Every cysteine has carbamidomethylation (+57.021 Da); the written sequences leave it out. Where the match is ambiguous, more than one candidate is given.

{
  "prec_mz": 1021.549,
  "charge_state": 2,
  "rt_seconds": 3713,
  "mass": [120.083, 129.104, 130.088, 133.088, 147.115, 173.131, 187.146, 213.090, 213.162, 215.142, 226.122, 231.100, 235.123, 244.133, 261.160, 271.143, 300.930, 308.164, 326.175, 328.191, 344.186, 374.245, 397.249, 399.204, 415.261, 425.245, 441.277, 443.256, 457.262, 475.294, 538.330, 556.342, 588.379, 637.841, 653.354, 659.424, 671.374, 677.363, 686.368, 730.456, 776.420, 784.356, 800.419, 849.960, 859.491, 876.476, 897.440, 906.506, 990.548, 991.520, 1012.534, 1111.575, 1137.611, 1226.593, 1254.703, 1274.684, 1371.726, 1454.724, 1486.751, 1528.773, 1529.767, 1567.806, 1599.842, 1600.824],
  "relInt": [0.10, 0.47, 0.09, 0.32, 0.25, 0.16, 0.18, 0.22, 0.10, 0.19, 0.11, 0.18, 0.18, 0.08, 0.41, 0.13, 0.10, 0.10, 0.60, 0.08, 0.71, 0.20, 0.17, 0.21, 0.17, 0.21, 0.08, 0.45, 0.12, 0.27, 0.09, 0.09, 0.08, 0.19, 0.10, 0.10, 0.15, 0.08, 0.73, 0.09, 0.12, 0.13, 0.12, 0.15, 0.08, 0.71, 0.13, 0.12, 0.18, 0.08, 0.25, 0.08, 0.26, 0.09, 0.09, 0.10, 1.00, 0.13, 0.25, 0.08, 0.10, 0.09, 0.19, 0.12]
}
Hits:
* ETLVLDPHFMEAALTLNK [confident, 99%]
Molecular formula: C92H148N22O28S | Intensity explained: 75% | Bond coverage: 15 of 17 | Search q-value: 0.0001 | Residues whose order the peaks leave open: E1-T2, M10-E11
Annotation: {"1371.726": "y12", "686.368": "y12++", "344.186": "b3", "326.175": "b3-H2O", "129.104": "y1-H2O", "443.256": "b4", "261.160": "y2", "475.294": "y4", "1137.611": "y10", "1012.534": "prec-H2O++", "147.115": "y1", "1486.751": "y13", "213.090": "b2-H2O", "425.245": "b4-H2O", "374.245": "y3", "215.142": "int. TL", "637.841": "y11++", "1599.842": "y14", "231.100": "b2", "990.548": "y9", "235.123": "int. PH", "187.146": "int. TL-CO", "415.261": "a4", "671.374": "b6", "849.960": "y15++", "1454.724": "b13", "800.419": "y14++", "906.506": "y16++", "120.083": "F immonium", "653.354": "b6-H2O", "213.162": "int. LV", "659.424": "y6", "1274.684": "y11", "556.342": "b5", "538.330": "b5-H2O", "730.456": "y7", "1567.806": "b14", "130.088": "y1-NH3", "441.277": "int. LVLD", "244.133": "y2-NH3", "677.363": "y12-H2O++", "328.191": "int. VLD", "588.379": "y5"}

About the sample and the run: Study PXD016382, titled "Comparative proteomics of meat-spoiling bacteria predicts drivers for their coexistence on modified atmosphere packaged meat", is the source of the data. The digestion used trypsin. The fragmentation method was HCD, and the measurements were made on Q Exactive HF-X.